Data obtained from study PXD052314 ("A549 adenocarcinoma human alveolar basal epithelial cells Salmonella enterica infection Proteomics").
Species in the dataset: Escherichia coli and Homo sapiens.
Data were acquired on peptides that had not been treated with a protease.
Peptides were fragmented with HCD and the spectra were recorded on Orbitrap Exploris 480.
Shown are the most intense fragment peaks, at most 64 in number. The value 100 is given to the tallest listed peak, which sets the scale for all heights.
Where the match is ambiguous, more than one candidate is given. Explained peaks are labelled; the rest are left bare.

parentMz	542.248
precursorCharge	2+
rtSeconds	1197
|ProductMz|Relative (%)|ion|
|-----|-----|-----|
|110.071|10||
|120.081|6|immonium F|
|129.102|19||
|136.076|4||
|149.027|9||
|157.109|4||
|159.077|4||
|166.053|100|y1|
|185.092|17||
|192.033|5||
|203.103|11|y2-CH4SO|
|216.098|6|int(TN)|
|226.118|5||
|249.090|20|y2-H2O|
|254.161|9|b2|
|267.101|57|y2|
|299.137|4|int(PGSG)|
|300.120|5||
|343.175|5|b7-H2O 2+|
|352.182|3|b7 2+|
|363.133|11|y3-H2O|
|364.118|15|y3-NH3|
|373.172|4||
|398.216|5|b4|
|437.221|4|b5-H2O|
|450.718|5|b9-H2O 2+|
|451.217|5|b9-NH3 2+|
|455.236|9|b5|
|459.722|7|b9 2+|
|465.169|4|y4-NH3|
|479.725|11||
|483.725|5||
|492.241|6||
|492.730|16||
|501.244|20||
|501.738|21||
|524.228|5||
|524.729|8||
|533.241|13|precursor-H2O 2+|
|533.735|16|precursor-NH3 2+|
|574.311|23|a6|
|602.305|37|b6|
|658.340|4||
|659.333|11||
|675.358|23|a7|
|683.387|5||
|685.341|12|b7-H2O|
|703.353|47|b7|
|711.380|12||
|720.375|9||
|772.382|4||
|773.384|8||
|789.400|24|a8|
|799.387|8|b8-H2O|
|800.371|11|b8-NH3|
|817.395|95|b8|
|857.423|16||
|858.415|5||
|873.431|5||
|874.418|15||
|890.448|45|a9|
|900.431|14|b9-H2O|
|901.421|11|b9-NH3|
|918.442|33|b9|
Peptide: RPGSGFTNTM[Oxidation]
Certainty: 0.99
Modified residues: oxidation on M10 | Explained intensity: 72% | Bonds covered: 7 of 9 | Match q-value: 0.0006 | Source protein: Pyruvate kinase PKM (PKM, P14618) | Organism: Homo sapiens | Neutral mass: 1082.481 Da | Order not fixed by the main ion series: R1-P2, G3-S4